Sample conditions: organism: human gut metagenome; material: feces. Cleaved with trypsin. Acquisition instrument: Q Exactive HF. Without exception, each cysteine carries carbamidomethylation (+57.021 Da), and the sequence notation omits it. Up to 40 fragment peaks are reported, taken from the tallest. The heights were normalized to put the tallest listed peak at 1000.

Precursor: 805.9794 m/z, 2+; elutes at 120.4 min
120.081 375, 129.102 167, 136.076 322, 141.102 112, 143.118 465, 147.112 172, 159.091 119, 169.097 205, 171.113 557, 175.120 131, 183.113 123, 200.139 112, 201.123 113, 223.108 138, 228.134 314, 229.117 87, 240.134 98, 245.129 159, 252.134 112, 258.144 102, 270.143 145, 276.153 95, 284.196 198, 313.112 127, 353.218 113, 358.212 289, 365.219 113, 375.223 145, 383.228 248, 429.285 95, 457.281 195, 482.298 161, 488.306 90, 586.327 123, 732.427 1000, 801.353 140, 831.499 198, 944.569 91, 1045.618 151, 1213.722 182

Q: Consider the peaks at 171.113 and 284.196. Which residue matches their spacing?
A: gap=113.083; residue=leucine or isoleucine (L/I); residue mass=113.084

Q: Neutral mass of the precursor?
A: It is 1609.944 Da, since (m/z − 1.00728) × 2 gives that value.

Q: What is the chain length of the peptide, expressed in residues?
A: Residues: 15.

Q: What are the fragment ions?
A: {"120.08": "imm F", "129.10": "y1-18", "141.10": "int. PA-28", "143.12": "a2", "147.11": "y1", "169.10": "int. PA", "171.11": "b2", "200.14": "int. LN-28", "201.12": "int. VE-28", "228.13": "int. LN", "229.12": "int. VE", "245.13": "int. PF", "252.13": "int. PAT-18", "258.14": "y2-18", "270.14": "int. PAT", "276.15": "y2", "284.20": "b3", "358.21": "int. PFL", "375.22": "y3", "383.23": "int. PATL", "457.28": "int. LVPF", "482.30": "int. PATLV", "488.31": "y4", "732.43": "y6", "831.50": "y7", "944.57": "y8", "1045.62": "y9", "1213.72": "y11"}

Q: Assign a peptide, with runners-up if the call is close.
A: AVLNPATLVPFLVEK
Probability: 0.99

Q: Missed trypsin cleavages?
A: Count: 0.

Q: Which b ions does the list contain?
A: b2 and b3.

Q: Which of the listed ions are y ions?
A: y1, y2, y3, y4, y6, y7, y8, y9 and y11.